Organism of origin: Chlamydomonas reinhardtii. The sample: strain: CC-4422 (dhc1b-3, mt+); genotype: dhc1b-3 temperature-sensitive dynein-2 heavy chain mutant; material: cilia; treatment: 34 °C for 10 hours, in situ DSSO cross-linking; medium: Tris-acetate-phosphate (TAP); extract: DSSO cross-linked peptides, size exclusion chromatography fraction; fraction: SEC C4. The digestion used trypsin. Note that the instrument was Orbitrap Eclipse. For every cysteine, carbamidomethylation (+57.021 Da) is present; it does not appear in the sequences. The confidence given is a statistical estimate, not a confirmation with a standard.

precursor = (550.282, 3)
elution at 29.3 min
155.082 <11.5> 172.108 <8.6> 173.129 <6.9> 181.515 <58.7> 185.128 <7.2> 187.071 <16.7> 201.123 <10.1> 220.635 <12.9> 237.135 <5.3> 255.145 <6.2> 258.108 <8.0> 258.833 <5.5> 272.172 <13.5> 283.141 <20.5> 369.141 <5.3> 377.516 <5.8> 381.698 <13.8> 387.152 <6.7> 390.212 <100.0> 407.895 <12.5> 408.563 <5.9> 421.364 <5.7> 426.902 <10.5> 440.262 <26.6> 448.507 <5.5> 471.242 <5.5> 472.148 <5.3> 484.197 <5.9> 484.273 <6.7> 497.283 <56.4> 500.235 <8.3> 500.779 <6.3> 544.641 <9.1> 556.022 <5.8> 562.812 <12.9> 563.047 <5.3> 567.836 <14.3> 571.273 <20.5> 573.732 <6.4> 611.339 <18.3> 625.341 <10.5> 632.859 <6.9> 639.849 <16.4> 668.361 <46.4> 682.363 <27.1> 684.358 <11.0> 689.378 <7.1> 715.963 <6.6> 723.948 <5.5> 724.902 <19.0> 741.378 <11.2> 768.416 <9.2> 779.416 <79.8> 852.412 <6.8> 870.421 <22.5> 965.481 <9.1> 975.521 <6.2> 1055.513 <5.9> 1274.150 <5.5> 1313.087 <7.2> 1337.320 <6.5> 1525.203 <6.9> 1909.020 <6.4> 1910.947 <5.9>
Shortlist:
#1 LAEGAELGEPGQGPAPR: near certain
Elemental formula: C70H113N21O25
Monoisotopic mass: 1647.8216 Da
Explained intensity: 55%
Bonds covered: 11 of 16
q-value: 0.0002
Protein: Cyclic nucleotide-binding domain-containing protein (CHLRE_10g450100v5, A0A2K3DB39)
Position in protein: 224-240
Protein's organism: Chlamydomonas reinhardtii
Measured neutral mass: 1647.824 Da
Order taken from the database: L1-A2, E3-E6, P16-R17
Ions assigned:
| m/z | ion |
|---|---|
| 155.082 | int(PG) |
| 172.108 | y3++ |
| 185.128 | b2 |
| 187.071 | int(EG) |
| 220.635 | y4++ |
| 255.145 | y2-NH3 |
| 258.108 | int(AEG) |
| 272.172 | y2 |
| 283.141 | int(PGQ) |
| 381.698 | y8-NH3++ |
| 387.152 | int(EGAE) |
| 390.212 | y8++ |
| 440.262 | y4 |
| 497.283 | y5 |
| 571.273 | b6 |
| 625.341 | y6 |
| 682.363 | y7 |
| 684.358 | b7 |
| 741.378 | b8 |
| 779.416 | y8 |
| 852.412 | b9-H2O |
| 870.421 | b9 |
| 965.481 | y10 |